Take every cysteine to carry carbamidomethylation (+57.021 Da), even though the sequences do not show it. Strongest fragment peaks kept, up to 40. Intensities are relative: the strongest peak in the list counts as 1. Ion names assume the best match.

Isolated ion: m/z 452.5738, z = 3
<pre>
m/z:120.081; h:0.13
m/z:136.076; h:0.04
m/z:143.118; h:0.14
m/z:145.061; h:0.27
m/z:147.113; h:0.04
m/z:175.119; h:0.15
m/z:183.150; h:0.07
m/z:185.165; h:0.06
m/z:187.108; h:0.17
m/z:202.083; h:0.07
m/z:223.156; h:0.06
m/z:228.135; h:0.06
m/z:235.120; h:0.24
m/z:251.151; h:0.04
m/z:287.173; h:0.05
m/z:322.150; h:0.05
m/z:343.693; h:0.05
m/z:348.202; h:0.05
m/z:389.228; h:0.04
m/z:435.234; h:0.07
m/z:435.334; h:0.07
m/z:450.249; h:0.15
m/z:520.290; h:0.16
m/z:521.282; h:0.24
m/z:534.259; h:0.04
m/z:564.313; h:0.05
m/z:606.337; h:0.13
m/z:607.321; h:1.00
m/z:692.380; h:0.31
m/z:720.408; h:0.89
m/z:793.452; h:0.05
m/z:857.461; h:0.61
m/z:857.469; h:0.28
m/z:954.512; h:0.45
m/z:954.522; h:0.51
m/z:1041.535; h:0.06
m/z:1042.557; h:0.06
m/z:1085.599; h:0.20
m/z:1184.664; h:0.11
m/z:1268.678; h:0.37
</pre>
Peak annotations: y5 607.321, y6 720.408, y7 857.461, y8 954.512, y12 1268.678, b2 145.061, y9^2+ 521.282, internal-PH 235.120, y4 520.290, y1 175.119, y11^2+ 606.337, Imm-F 120.081, b3 202.083, internal-ISPH 435.234, internal-GGI 228.135, internal-HI-CO 223.156, y9 1041.535, internal-SPH 322.150, internal-PHI 348.202, internal-HI 251.151
Likeliest peptide: SGGISPHISPFTR
ID confidence: confident, 99%
Not ruled out: none in contention
Calculated monoisotopic mass: 1354.6993 Da
Matched intensity: 67%
Cleavages seen: 10 of 12
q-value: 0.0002
Protein's organism: Trichoplusia ni
Neutral mass: 1354.700 Da
Order not shown by the fragments: P10-T12

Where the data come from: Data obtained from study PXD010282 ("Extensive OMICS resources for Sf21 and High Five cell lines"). Species listed for the study: Spodoptera frugiperda and Trichoplusia ni. Sample conditions: strain: High Five; material: cells; extract: tryptic peptides, high pH reversed-phase prefractionated; method: MaxQuant Andromeda peak list, HCD FTMS. Proteins were digested with trypsin. Peaks come from MaxQuant's processed lists, in which most multiply charged fragments are given as 1+.